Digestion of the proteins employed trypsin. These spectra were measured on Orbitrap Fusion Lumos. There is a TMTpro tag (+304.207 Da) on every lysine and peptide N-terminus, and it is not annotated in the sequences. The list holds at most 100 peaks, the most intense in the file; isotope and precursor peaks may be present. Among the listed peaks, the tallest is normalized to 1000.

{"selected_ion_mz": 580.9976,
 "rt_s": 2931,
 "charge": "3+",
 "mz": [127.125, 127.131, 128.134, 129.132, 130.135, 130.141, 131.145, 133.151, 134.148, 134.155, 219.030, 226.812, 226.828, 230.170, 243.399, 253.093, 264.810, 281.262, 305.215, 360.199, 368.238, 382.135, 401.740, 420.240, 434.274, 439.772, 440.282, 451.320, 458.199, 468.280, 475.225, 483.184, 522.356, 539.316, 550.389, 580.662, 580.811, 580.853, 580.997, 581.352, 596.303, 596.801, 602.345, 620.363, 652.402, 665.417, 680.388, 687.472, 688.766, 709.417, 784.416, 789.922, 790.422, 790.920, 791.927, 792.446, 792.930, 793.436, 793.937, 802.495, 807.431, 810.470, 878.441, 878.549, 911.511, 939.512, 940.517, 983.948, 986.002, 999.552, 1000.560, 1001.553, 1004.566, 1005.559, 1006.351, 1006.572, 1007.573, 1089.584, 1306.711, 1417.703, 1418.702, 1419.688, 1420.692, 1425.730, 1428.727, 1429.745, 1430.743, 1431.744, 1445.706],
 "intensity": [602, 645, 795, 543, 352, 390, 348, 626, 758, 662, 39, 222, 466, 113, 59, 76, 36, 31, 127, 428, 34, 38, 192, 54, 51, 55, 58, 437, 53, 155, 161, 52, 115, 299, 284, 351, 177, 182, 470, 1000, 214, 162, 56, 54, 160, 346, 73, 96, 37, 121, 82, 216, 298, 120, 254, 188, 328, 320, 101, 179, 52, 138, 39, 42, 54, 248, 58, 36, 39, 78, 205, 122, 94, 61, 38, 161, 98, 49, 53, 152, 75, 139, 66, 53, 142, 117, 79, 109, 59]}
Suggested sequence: YAIGTQ[Deamidated]HDVK
How sure: confident
Modifications: deamidation on Q6
Precursor mass error: +0.4 ppm
Intensity explained: 53%
Bond coverage: 9 of 9
Protein match: Small ribosomal subunit protein bS1 (rpsA, Q6MP05)
Organism: Bdellovibrio bacteriovorus
Observed mass: 1739.971 Da
Fragment assignments: 451.320 y1, 550.389 y2, 665.417 y3, 401.740 y4^2, 1089.584 y7, 468.280 b1, 539.316 b2, 652.402 b3, 709.417 b4, 810.470 b5, 939.512 b6, 596.303 b8^2, 440.282 a1, 911.511 a6, 580.997 prec^3, 382.135 int(Q[Deamidated]HD), 483.184 int(TQ[Deamidated]HD), 305.215 intact tag, 127.125 tag reporter, 127.131 tag reporter, 128.134 tag reporter, 129.132 tag reporter, 130.135 tag reporter, 130.141 tag reporter, 131.145 tag reporter, 133.151 tag reporter, 134.148 tag reporter, 134.155 tag reporter, 596.801 b8^2 M+1, 940.517 b6 M+1